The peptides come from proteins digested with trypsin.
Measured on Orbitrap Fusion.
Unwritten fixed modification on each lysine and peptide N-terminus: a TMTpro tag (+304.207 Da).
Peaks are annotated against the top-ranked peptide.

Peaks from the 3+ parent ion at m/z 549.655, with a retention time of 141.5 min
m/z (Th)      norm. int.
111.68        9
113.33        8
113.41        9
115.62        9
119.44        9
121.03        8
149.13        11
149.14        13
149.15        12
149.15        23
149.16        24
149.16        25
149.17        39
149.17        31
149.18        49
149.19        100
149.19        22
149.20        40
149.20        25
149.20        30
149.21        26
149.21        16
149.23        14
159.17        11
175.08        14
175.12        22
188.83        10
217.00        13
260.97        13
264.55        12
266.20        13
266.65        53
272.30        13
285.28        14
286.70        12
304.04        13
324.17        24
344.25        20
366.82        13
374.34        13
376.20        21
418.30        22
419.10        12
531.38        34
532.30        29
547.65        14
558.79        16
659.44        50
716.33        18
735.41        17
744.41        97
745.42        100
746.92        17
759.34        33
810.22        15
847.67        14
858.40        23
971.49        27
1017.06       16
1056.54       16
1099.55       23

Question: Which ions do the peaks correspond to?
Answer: y1 175.12, y4 376.20, y5 532.30, y5++ 266.65, y6++ 324.17, y10++ 558.79, b1 418.30, b2 531.38, b3 659.44, y7-NH3 759.34, y8-NH3 858.40, y9-NH3 971.49, y10-NH3 1099.55

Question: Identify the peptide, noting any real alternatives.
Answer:
#1 LLQLVEDRGSGR 0.99